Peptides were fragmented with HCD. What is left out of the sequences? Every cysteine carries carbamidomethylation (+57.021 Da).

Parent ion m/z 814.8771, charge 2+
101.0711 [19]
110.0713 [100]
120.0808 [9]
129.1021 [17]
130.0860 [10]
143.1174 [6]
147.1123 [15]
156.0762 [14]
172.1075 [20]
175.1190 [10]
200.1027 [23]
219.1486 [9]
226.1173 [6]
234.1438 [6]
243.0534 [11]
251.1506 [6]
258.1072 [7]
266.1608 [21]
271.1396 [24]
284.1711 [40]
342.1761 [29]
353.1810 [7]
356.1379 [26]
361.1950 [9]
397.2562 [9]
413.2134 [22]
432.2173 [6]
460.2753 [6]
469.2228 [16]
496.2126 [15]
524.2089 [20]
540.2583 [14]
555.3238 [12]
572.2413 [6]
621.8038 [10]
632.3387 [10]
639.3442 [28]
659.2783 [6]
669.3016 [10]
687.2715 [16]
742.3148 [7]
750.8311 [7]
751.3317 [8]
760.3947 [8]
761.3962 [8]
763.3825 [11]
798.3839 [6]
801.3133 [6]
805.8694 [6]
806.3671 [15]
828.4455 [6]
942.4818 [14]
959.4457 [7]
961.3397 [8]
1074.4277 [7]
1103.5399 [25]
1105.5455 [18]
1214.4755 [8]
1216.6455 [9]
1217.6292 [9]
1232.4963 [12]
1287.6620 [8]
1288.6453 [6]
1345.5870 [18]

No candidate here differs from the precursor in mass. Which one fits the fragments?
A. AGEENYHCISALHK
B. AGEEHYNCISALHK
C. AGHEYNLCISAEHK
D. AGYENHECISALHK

B; AGEEHYNCISALHK. Matching b and y ions: 12 for A, 16 for B, 4 for C and 10 for D.

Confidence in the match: 99%
Peak labels: [(101.07, "a2"), (110.07, "imm(H)"), (129.10, "y1-H2O"), (130.09, "y1-NH3"), (147.11, "y1"), (251.15, "internal LH"), (258.11, "b3"), (266.16, "y2-H2O"), (284.17, "y2"), (397.26, "y3"), (496.21, "a5"), (524.21, "b5"), (555.32, "y5"), (621.80, "y10++"), (659.28, "a6"), (687.27, "b6"), (801.31, "b7"), (805.87, "precursor-H2O++"), (806.37, "precursor-NH3++"), (828.45, "y7"), (942.48, "y8"), (961.34, "b8"), (1074.43, "b9"), (1105.55, "y9"), (1214.48, "b11-H2O"), (1232.50, "b11"), (1345.59, "b12")]